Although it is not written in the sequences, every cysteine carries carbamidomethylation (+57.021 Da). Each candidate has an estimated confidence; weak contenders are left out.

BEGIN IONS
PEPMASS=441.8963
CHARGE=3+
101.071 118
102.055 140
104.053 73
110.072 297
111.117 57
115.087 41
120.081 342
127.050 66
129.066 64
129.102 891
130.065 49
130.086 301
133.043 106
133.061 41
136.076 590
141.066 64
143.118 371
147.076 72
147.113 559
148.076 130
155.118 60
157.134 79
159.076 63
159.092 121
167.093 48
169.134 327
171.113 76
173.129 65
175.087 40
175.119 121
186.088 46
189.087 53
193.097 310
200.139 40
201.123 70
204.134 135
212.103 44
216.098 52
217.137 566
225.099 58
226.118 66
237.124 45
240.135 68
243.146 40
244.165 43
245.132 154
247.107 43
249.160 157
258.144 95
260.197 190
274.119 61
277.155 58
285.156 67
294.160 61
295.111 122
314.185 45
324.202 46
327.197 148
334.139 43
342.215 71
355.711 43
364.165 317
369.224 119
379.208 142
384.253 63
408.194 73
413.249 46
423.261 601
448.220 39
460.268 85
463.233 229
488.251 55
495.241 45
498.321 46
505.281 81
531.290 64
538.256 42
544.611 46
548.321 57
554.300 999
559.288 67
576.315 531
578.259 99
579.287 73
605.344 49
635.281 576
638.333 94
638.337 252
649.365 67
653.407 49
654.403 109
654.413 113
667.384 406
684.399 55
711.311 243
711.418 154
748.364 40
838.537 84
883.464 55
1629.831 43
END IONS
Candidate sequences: {"KNVYALGDVCGK": "99%"}
PTMs: only the fixed ones
Calculated monoisotopic mass: 1322.6653 Da
Share of listed intensity explained: 33%
Bond coverage: 10 of 11
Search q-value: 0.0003
Protein match: Glutathione reductase (NEMVEDRAFT_v1g164144, A7RYC0)
Location: 303-314
Taxon: Nematostella vectensis
Annotation: [(147.113, "y1+ +K"), (204.134, "y2+ +G"), (364.165, "y3+ +C"), (463.233, "y4+ +V"), (578.259, "y5+ +D"), (635.281, "y6+ +G"), (748.364, "y7+ +L"), (243.146, "b2+ +KN"), (342.215, "b3+ +V"), (505.281, "b4+ +Y"), (576.315, "b5+ +A"), (129.102, "y1-H2O+"), (130.086, "y1-NH3+"), (226.118, "b2-NH3+"), (324.202, "b3-H2O+"), (488.251, "b4-NH3+"), (559.288, "b5-NH3+"), (548.321, "a5+"), (448.220, "int. NVYA"), (133.043, "immonium C(cam)"), (136.076, "immonium Y")]

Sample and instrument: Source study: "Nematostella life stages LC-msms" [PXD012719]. The sample is from Nematostella vectensis. The enzyme used for digestion was trypsin. Measurements were performed with Q Exactive as the instrument. Fragment m/z values are singly charged equivalents where a charge could be assigned, and as recorded otherwise.